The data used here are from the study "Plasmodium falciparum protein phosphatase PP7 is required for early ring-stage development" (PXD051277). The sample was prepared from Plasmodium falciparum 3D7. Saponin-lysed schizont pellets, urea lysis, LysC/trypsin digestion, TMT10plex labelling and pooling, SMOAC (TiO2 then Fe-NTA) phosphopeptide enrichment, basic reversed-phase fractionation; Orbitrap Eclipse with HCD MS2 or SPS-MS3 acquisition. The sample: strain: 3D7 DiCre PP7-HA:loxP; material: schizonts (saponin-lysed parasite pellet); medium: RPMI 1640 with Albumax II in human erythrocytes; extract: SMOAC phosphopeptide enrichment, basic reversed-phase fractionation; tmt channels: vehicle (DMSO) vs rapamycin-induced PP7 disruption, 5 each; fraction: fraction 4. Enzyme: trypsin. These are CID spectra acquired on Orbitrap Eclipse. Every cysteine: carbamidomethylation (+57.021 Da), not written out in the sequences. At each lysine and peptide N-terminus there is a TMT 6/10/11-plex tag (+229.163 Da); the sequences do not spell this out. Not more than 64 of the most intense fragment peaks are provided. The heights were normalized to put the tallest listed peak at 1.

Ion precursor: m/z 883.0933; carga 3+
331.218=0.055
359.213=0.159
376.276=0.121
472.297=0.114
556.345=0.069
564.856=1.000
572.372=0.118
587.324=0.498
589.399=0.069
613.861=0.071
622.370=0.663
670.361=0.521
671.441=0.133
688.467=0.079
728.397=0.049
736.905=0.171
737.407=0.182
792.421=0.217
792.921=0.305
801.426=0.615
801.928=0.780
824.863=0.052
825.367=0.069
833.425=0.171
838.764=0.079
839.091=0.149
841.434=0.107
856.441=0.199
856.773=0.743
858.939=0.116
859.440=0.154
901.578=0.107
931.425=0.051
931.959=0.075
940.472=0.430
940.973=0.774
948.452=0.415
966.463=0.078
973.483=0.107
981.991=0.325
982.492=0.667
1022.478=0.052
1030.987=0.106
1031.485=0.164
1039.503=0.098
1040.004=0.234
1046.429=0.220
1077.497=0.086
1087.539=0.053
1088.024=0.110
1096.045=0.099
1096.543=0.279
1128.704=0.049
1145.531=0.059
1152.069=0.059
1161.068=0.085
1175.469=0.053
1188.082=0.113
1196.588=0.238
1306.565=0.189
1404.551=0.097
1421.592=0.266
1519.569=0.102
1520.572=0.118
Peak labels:
  331.218 a1+
  359.213 b1+
  376.276 y1+
  472.297 b2+
  556.345 y8-NH3++
  564.856 y8++
  572.372 y3-NH3+
  587.324 b3+
  589.399 y3+
  613.861 y9-NH3++
  622.370 y9++
  670.361 b4-H3PO4+
  671.441 y4-NH3+
  688.467 y4+
  728.397 y11-NH3++
  736.905 y11++
  737.407 y11++ iso1
  792.421 y12-H2O++
  792.921 y12-H2O++ iso1
  801.426 y12++
  801.928 y12++ iso1
  833.425 b5-H3PO4+
  858.939 y13++
  859.440 y13++ iso1
  901.578 y6+
  931.959 y14-NH3++
  940.472 y14++
  940.973 y14++ iso1
  948.452 b6-H3PO4+
  981.991 y15-H3PO4++
  982.492 y15-H3PO4++ iso1
  1030.987 y15++
  1031.485 y15++ iso1
  1039.503 y16-H3PO4++
  1040.004 y16-H3PO4++ iso1
  1046.429 b6+
  1077.497 b7-H3PO4+
  1096.045 y17-H3PO4++
  1128.704 y8+
  1175.469 b7+
  1306.565 b9-H3PO4+
  1404.551 b9+
  1421.592 b10-H3PO4+
  1519.569 b10+
  1520.572 b10+ iso1
Suggested sequence: EIDT[Phospho]YDENDDNINVVGRK
Posterior probability: 0.99
Modifications: phosphorylation on T4
Formula: C103[13C]8H178N27[15N]2O43P
Species: Plasmodium falciparum
Neutral mass: 2646.258 Da
Order not fixed by the main ion series: N8-D9, N11-I12, N13-V14, G16-R17